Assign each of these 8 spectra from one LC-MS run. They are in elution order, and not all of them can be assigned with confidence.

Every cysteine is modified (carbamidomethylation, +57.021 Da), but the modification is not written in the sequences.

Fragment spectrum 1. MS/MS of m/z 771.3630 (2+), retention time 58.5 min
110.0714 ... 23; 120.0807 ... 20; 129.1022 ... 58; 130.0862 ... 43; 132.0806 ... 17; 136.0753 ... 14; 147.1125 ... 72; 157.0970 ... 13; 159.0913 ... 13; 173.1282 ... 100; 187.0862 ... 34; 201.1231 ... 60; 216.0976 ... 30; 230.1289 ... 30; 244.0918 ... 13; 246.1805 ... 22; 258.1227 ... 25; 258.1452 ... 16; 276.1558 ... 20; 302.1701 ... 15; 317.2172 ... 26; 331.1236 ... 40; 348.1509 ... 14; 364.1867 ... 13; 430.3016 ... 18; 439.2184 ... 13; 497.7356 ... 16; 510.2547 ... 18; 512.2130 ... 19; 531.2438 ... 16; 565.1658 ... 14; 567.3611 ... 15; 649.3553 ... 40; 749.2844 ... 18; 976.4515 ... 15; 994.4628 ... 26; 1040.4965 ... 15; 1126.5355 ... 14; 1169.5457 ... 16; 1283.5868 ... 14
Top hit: VGSGDTN[Deamidated]NFPYLEK, 45%; alternatively VGSGDTNN[Deamidated]FPYLEK, 35%
Neutral mass: 1540.711 Da
What each peak is for the first candidate:
110.0714 ... 23 [unknown]; 120.0807 ... 20 [imm(F)]; 129.1022 ... 58 [a2]; 130.0862 ... 43 [y1-NH3]; 132.0806 ... 17 [unknown]; 136.0753 ... 14 [imm(Y)]; 147.1125 ... 72 [y1]; 157.0970 ... 13 [b2]; 159.0913 ... 13 [unknown]; 173.1282 ... 100 [unknown]; 187.0862 ... 34 [unknown]; 201.1231 ... 60 [unknown]; 216.0976 ... 30 [unknown]; 230.1289 ... 30 [unknown]; 244.0918 ... 13 [unknown]; 246.1805 ... 22 [unknown]; 258.1227 ... 25 [unknown]; 258.1452 ... 16 [y2-H2O]; 276.1558 ... 20 [y2]; 302.1701 ... 15 [unknown]; 317.2172 ... 26 [unknown]; 331.1236 ... 40 [int(TN[Deamidated]N)]; 348.1509 ... 14 [unknown]; 364.1867 ... 13 [unknown]; 430.3016 ... 18 [unknown]; 439.2184 ... 13 [unknown]; 497.7356 ... 16 [unknown]; 510.2547 ... 18 [unknown]; 512.2130 ... 19 [unknown]; 531.2438 ... 16 [unknown]; 565.1658 ... 14 [unknown]; 567.3611 ... 15 [unknown]; 649.3553 ... 40 [y5]; 749.2844 ... 18 [unknown]; 976.4515 ... 15 [unknown]; 994.4628 ... 26 [unknown]; 1040.4965 ... 15 [unknown]; 1126.5355 ... 14 [y9]; 1169.5457 ... 16 [unknown]; 1283.5868 ... 14 [unknown]

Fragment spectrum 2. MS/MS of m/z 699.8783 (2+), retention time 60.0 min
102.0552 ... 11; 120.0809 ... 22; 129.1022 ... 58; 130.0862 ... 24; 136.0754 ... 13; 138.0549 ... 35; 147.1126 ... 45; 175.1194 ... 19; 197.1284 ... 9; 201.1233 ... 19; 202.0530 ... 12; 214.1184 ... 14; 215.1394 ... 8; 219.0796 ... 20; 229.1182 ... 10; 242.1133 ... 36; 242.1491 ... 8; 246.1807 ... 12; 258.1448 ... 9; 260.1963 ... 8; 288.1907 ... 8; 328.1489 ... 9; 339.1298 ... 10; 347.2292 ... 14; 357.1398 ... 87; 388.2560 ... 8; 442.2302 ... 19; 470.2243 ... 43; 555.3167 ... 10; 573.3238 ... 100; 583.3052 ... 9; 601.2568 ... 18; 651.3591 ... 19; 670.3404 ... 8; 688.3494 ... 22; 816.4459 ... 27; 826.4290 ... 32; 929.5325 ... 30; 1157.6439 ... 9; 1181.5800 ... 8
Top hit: [Formyl]-NVDILKDPETVK, 90%
Modified residues: formylation on the N-terminus | Formula: C61H103N15O22 | Neutral mass: 1397.742 Da
What each peak is:
102.0552 ... 11 [imm(E)]; 120.0809 ... 22 [unknown]; 129.1022 ... 58 [y1-H2O]; 130.0862 ... 24 [y1-NH3]; 136.0754 ... 13 [unknown]; 138.0549 ... 35 [unknown]; 147.1126 ... 45 [y1]; 175.1194 ... 19 [unknown]; 197.1284 ... 9 [unknown]; 201.1233 ... 19 [int(TV)]; 202.0530 ... 12 [unknown]; 214.1184 ... 14 [a2]; 215.1394 ... 8 [unknown]; 219.0796 ... 20 [unknown]; 229.1182 ... 10 [int(DI)]; 242.1133 ... 36 [b2]; 242.1491 ... 8 [unknown]; 246.1807 ... 12 [y2]; 258.1448 ... 9 [unknown]; 260.1963 ... 8 [unknown]; 288.1907 ... 8 [unknown]; 328.1489 ... 9 [int(PET)]; 339.1298 ... 10 [b3-H2O]; 347.2292 ... 14 [y3]; 357.1398 ... 87 [b3]; 388.2560 ... 8 [unknown]; 442.2302 ... 19 [a4]; 470.2243 ... 43 [b4]; 555.3167 ... 10 [y5-H2O]; 573.3238 ... 100 [y5]; 583.3052 ... 9 [b5]; 601.2568 ... 18 [unknown]; 651.3591 ... 19 [unknown]; 670.3404 ... 8 [y6-H2O]; 688.3494 ... 22 [y6]; 816.4459 ... 27 [y7]; 826.4290 ... 32 [b7]; 929.5325 ... 30 [y8]; 1157.6439 ... 9 [y10]; 1181.5800 ... 8 [unknown]

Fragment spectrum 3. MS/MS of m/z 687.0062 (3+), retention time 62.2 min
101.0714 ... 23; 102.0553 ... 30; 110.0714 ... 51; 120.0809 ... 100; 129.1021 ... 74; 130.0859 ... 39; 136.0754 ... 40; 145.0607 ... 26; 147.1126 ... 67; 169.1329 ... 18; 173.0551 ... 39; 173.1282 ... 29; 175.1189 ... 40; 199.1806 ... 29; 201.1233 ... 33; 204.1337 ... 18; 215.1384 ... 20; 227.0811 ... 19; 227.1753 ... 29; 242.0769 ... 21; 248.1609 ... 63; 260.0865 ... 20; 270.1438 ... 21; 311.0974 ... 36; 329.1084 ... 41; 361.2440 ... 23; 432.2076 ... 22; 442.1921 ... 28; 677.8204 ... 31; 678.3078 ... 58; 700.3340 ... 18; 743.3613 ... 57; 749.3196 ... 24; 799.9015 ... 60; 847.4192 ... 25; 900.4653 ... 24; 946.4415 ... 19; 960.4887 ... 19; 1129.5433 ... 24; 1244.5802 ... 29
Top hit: N[Deamidated]GSSILIQDSHDDNSLLTK at M+1, 90%
Modified residues: deamidation on N1 | Formula: C85H140N24O35 | Neutral mass: 2057.997 Da (M+1 peak)
What each peak is:
101.0714 ... 23 [imm(Q)]; 102.0553 ... 30 [unknown]; 110.0714 ... 51 [imm(H)]; 120.0809 ... 100 [unknown]; 129.1021 ... 74 [y1-H2O]; 130.0859 ... 39 [y1-NH3]; 136.0754 ... 40 [unknown]; 145.0607 ... 26 [a2]; 147.1126 ... 67 [y1]; 169.1329 ... 18 [unknown]; 173.0551 ... 39 [b2]; 173.1282 ... 29 [int(SI-CO)]; 175.1189 ... 40 [unknown]; 199.1806 ... 29 [int(IL-CO)]; 201.1233 ... 33 [int(SI)]; 204.1337 ... 18 [unknown]; 215.1384 ... 20 [int(LT)]; 227.0811 ... 19 [unknown]; 227.1753 ... 29 [int(IL)]; 242.0769 ... 21 [b3-H2O]; 248.1609 ... 63 [y2]; 260.0865 ... 20 [b3]; 270.1438 ... 21 [unknown]; 311.0974 ... 36 [unknown]; 329.1084 ... 41 [b4-H2O]; 361.2440 ... 23 [y3]; 432.2076 ... 22 [unknown]; 442.1921 ... 28 [b5-H2O]; 677.8204 ... 31 [y12-H2O++]; 678.3078 ... 58 [y12-NH3++]; 700.3340 ... 18 [unknown]; 743.3613 ... 57 [y13++]; 749.3196 ... 24 [b14++]; 799.9015 ... 60 [y14++]; 847.4192 ... 25 [unknown]; 900.4653 ... 24 [unknown]; 946.4415 ... 19 [unknown]; 960.4887 ... 19 [unknown]; 1129.5433 ... 24 [y10]; 1244.5802 ... 29 [y11]

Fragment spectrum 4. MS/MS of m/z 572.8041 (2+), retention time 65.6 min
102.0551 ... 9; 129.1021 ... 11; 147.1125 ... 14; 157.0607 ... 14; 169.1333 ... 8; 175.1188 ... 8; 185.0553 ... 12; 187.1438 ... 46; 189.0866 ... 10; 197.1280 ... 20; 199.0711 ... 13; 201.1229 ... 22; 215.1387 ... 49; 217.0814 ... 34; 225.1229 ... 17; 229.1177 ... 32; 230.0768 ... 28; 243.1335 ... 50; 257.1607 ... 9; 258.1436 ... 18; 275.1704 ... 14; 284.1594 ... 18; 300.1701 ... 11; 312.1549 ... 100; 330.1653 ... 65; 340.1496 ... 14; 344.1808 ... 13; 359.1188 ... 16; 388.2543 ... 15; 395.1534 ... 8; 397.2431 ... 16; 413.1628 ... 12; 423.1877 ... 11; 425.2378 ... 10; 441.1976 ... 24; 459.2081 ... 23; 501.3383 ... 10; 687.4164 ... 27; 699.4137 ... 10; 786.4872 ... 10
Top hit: NN[Deamidated]EVWLIQK, 65%; alternatively N[Deamidated]NEVWLIQK, 35%
Neutral mass: 1143.594 Da
What each peak is for the first candidate:
102.0551 ... 9 [imm(E)]; 129.1021 ... 11 [y1-H2O]; 147.1125 ... 14 [y1]; 157.0607 ... 14 [unknown]; 169.1333 ... 8 [unknown]; 175.1188 ... 8 [unknown]; 185.0553 ... 12 [unknown]; 187.1438 ... 46 [unknown]; 189.0866 ... 10 [unknown]; 197.1280 ... 20 [unknown]; 199.0711 ... 13 [unknown]; 201.1229 ... 22 [unknown]; 215.1387 ... 49 [unknown]; 217.0814 ... 34 [unknown]; 225.1229 ... 17 [unknown]; 229.1177 ... 32 [unknown]; 230.0768 ... 28 [b2]; 243.1335 ... 50 [unknown]; 257.1607 ... 9 [y2-H2O]; 258.1436 ... 18 [y2-NH3]; 275.1704 ... 14 [y2]; 284.1594 ... 18 [unknown]; 300.1701 ... 11 [unknown]; 312.1549 ... 100 [unknown]; 330.1653 ... 65 [unknown]; 340.1496 ... 14 [unknown]; 344.1808 ... 13 [unknown]; 359.1188 ... 16 [b3]; 388.2543 ... 15 [y3]; 395.1534 ... 8 [unknown]; 397.2431 ... 16 [unknown]; 413.1628 ... 12 [unknown]; 423.1877 ... 11 [unknown]; 425.2378 ... 10 [unknown]; 441.1976 ... 24 [unknown]; 459.2081 ... 23 [unknown]; 501.3383 ... 10 [y4]; 687.4164 ... 27 [y5]; 699.4137 ... 10 [unknown]; 786.4872 ... 10 [y6]

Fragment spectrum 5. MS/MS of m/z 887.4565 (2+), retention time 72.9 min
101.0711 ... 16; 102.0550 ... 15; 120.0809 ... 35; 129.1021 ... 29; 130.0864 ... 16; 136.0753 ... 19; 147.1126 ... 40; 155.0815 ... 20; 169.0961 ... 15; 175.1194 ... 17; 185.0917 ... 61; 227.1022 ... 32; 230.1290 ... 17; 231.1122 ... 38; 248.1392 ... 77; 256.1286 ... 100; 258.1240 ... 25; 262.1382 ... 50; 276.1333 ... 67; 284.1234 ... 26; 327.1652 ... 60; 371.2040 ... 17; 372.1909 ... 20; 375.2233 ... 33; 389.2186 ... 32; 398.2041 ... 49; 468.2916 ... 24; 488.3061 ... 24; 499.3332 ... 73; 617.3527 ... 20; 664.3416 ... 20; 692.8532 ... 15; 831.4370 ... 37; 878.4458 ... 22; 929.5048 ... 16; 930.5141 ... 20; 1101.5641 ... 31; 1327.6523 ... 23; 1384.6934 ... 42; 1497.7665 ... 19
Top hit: QFLGPEGNVDVELIDK at M+1, 99%
Modified residues: none | Formula: C79H125N19O27 | Neutral mass: 1772.898 Da (M+1 peak)
What each peak is:
101.0711 ... 16 [a1]; 102.0550 ... 15 [imm(E)]; 120.0809 ... 35 [imm(F)]; 129.1021 ... 29 [y1-H2O]; 130.0864 ... 16 [y1-NH3]; 136.0753 ... 19 [unknown]; 147.1126 ... 40 [y1]; 155.0815 ... 20 [int(GP)]; 169.0961 ... 15 [unknown]; 175.1194 ... 17 [unknown]; 185.0917 ... 61 [unknown]; 227.1022 ... 32 [int(PE)]; 230.1290 ... 17 [unknown]; 231.1122 ... 38 [unknown]; 248.1392 ... 77 [a2]; 256.1286 ... 100 [unknown]; 258.1240 ... 25 [b2-H2O]; 262.1382 ... 50 [y2]; 276.1333 ... 67 [b2]; 284.1234 ... 26 [int(GPE)]; 327.1652 ... 60 [unknown]; 371.2040 ... 17 [b3-H2O]; 372.1909 ... 20 [b3-NH3]; 375.2233 ... 33 [y3]; 389.2186 ... 32 [b3]; 398.2041 ... 49 [unknown]; 468.2916 ... 24 [unknown]; 488.3061 ... 24 [y4]; 499.3332 ... 73 [unknown]; 617.3527 ... 20 [y5]; 664.3416 ... 20 [y12++]; 692.8532 ... 15 [y13++]; 831.4370 ... 37 [y7]; 878.4458 ... 22 [precursor-NH3++]; 929.5048 ... 16 [unknown]; 930.5141 ... 20 [y8]; 1101.5641 ... 31 [y10]; 1327.6523 ... 23 [y12]; 1384.6934 ... 42 [y13]; 1497.7665 ... 19 [y14]

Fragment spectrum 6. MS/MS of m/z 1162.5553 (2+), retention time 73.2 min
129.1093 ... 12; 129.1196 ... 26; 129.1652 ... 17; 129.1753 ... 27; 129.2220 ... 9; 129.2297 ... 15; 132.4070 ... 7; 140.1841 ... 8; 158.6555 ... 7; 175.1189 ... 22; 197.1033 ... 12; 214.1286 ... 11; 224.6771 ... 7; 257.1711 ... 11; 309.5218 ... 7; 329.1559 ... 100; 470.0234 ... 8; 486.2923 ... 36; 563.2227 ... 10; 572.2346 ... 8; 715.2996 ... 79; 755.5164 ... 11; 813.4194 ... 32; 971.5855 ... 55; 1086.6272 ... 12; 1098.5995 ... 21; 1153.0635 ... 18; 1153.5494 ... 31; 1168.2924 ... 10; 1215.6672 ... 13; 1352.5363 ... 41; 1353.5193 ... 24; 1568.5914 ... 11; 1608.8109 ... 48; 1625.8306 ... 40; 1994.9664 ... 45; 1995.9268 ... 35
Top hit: GRDPSSDTYEEDSELLLQIR at M+1, 90%
Modified residues: none | Formula: C97H155N27O39 | Neutral mass: 2323.096 Da (M+1 peak)
What each peak is:
129.1093 ... 12 [unknown]; 129.1196 ... 26 [unknown]; 129.1652 ... 17 [unknown]; 129.1753 ... 27 [unknown]; 129.2220 ... 9 [unknown]; 129.2297 ... 15 [unknown]; 132.4070 ... 7 [unknown]; 140.1841 ... 8 [unknown]; 158.6555 ... 7 [unknown]; 175.1189 ... 22 [y1]; 197.1033 ... 12 [b2-NH3]; 214.1286 ... 11 [b2]; 224.6771 ... 7 [unknown]; 257.1711 ... 11 [unknown]; 309.5218 ... 7 [unknown]; 329.1559 ... 100 [b3]; 470.0234 ... 8 [unknown]; 486.2923 ... 36 [unknown]; 563.2227 ... 10 [unknown]; 572.2346 ... 8 [unknown]; 715.2996 ... 79 [b7]; 755.5164 ... 11 [y6]; 813.4194 ... 32 [unknown]; 971.5855 ... 55 [y8]; 1086.6272 ... 12 [y9]; 1098.5995 ... 21 [unknown]; 1153.0635 ... 18 [precursor-H2O++]; 1153.5494 ... 31 [precursor-NH3++]; 1168.2924 ... 10 [unknown]; 1215.6672 ... 13 [y10]; 1352.5363 ... 41 [b12]; 1353.5193 ... 24 [unknown]; 1568.5914 ... 11 [b14]; 1608.8109 ... 48 [y13]; 1625.8306 ... 40 [unknown]; 1994.9664 ... 45 [y17]; 1995.9268 ... 35 [unknown]

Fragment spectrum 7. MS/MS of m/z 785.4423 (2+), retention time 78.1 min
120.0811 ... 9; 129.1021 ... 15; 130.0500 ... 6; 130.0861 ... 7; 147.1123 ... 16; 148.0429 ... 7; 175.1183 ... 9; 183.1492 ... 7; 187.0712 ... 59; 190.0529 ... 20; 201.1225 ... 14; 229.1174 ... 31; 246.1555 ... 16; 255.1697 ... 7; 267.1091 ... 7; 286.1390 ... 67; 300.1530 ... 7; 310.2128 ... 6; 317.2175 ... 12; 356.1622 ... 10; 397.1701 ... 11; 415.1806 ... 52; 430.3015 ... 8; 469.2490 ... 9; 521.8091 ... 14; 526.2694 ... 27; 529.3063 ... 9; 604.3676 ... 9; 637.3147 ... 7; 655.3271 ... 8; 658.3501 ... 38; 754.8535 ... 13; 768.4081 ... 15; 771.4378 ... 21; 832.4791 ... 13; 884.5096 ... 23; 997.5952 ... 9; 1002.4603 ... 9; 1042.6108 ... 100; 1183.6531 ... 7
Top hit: [Formyl]-SLGEIPIVESEIKK, 80%
Neutral mass: 1568.870 Da
What each peak is:
120.0811 ... 9 [unknown]; 129.1021 ... 15 [y1-H2O]; 130.0500 ... 6 [unknown]; 130.0861 ... 7 [y1-NH3]; 147.1123 ... 16 [y1]; 148.0429 ... 7 [unknown]; 175.1183 ... 9 [unknown]; 183.1492 ... 7 [unknown]; 187.0712 ... 59 [int(GE)]; 190.0529 ... 20 [unknown]; 201.1225 ... 14 [a2]; 229.1174 ... 31 [b2]; 246.1555 ... 16 [unknown]; 255.1697 ... 7 [unknown]; 267.1091 ... 7 [unknown]; 286.1390 ... 67 [b3]; 300.1530 ... 7 [int(LGE)]; 310.2128 ... 6 [int(PIV)]; 317.2175 ... 12 [unknown]; 356.1622 ... 10 [unknown]; 397.1701 ... 11 [b4-H2O]; 415.1806 ... 52 [b4]; 430.3015 ... 8 [unknown]; 469.2490 ... 9 [unknown]; 521.8091 ... 14 [y9++]; 526.2694 ... 27 [unknown]; 529.3063 ... 9 [unknown]; 604.3676 ... 9 [y5]; 637.3147 ... 7 [unknown]; 655.3271 ... 8 [int(PIVESE)]; 658.3501 ... 38 [unknown]; 754.8535 ... 13 [unknown]; 768.4081 ... 15 [unknown]; 771.4378 ... 21 [unknown]; 832.4791 ... 13 [y7]; 884.5096 ... 23 [unknown]; 997.5952 ... 9 [unknown]; 1002.4603 ... 9 [unknown]; 1042.6108 ... 100 [y9]; 1183.6531 ... 7 [unknown]

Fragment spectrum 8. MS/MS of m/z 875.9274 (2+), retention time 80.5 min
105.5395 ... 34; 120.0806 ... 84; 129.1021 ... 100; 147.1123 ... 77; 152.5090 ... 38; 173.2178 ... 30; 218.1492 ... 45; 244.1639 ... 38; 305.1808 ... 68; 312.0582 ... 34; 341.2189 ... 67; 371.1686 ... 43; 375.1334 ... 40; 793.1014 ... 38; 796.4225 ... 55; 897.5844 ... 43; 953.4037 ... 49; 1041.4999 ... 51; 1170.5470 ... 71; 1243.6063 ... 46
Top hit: [Formyl]-RGEAQLLMNEFESAK, 85%
Modified residues: formylation on the N-terminus | Formula: C74H119N21O26S | Neutral mass: 1749.840 Da
What each peak is:
105.5395 ... 34 [unknown]; 120.0806 ... 84 [imm(F)]; 129.1021 ... 100 [y1-H2O]; 147.1123 ... 77 [y1]; 152.5090 ... 38 [unknown]; 173.2178 ... 30 [unknown]; 218.1492 ... 45 [y2]; 244.1639 ... 38 [unknown]; 305.1808 ... 68 [y3]; 312.0582 ... 34 [unknown]; 341.2189 ... 67 [unknown]; 371.1686 ... 43 [b3]; 375.1334 ... 40 [int(MNE)]; 793.1014 ... 38 [unknown]; 796.4225 ... 55 [b7]; 897.5844 ... 43 [unknown]; 953.4037 ... 49 [unknown]; 1041.4999 ... 51 [b9]; 1170.5470 ... 71 [b10]; 1243.6063 ... 46 [unknown]

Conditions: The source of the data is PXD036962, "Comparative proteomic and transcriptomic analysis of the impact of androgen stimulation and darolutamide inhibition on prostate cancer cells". The biological material was derived from Homo sapiens. Sample conditions: strain: VCaP; material: prostate cancer cell line. Peptides were generated by digestion with trypsin. Instrument = Q Exactive Plus; fragmentation = HCD.